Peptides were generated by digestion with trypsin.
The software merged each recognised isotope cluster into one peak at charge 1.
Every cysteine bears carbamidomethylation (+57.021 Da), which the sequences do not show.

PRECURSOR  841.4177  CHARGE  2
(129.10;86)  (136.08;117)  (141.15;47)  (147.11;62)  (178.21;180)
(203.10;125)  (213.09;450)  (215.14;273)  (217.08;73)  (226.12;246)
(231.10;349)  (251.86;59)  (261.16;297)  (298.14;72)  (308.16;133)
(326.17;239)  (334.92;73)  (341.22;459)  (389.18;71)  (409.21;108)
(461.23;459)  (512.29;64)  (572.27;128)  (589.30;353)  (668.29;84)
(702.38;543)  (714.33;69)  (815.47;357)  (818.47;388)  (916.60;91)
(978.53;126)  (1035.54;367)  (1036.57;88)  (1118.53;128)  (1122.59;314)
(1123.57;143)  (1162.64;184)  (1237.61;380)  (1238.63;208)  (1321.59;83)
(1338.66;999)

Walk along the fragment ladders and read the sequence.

Precursor at m/z 841.4177 and 2+, hence neutral mass 1680.821 Da.

y ladder from the C-terminus, baseline water + proton = 19.018:
y1 147.11: +128.09 = K
y2 261.16: +114.05 = N
y4 461.23: +200.07 = tentatively A + E, order unknown
y5 589.30: +128.07 = Q
y6 702.38: +113.08 = L/I
y7 815.47: +113.09 = L/I
y8 978.53: +163.06 = Y
y9 1035.54: +57.01 = G
y10 1122.59: +87.05 = S
y11 1237.61: +115.02 = D
y12 1338.66: +101.05 = T
From the last y ion up to MH+: 343.17 = unidentified residues

These steps get as far as [343.17]TDSGYLLQ[200.07]NK, leaving the gaps open. L = Leu or Ile.

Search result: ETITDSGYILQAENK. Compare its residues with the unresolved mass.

The gap of 343.17 is ETI, calculated 343.174.
The gap of 200.07 is AE, calculated 200.080.
The whole peptide comes to 1680.821 Da, against 1680.821 measured.

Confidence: near certain
Peaks accounted for: y1-H2O (129.10), Y immonium (136.08), y1 (147.11), a2 (203.10), b2-H2O (213.09), internal-TI (215.14), internal-TD (217.08), b2 (231.10), y2 (261.16), b3-H2O (326.17), y4 (461.23), y5-NH3 (572.27), y5 (589.30), y6 (702.38), y7 (815.47), y8 (978.53), y9 (1035.54), y10 (1122.59), y11 (1237.61), y12 (1338.66)